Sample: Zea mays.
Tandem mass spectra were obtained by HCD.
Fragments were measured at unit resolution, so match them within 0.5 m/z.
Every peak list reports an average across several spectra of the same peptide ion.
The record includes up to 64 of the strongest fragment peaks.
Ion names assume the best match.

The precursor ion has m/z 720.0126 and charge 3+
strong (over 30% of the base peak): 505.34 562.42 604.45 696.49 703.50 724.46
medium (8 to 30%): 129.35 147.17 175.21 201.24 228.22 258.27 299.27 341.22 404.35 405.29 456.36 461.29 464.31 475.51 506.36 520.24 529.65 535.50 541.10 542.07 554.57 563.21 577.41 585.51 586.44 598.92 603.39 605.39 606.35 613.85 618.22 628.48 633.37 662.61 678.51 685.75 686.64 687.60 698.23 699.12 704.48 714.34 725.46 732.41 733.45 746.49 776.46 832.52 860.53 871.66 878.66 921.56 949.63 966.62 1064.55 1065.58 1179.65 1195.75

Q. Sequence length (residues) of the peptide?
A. 20 residues in total.

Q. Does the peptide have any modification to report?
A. Yes, the following: oxidation on M12.

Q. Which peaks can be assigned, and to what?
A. 175.21 [y1]; 404.35 [y4]; 505.34 [y5]; 604.45 [y6]; 703.50 [y7]; 832.52 [y8]; 577.41 [b5]; 724.46 [b6]; 949.63 [b9]; 475.51 [b9 2+]; 1064.55 [b10]; 1179.65 [b11]; 228.22 [y2-H2O]; 860.53 [b8-H2O]; 696.49 [a6]; 921.56 [a9]; 714.34 [p-H2O 3+]; 506.36 [y5 isotope]; 704.48 [y7 isotope]; 725.46 [b6 isotope]

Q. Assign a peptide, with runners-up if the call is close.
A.
1. RYVTGFPGADDM(ox)EVVTGTAR	almost certain

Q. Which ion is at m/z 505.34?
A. m/z 505.34, ion y5, the last 5 residues (TGTAR), charge 1+.

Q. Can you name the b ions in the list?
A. b5, b6, b9, b10 and b11.

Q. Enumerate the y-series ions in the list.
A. y1, y4, y5, y6, y7 and y8.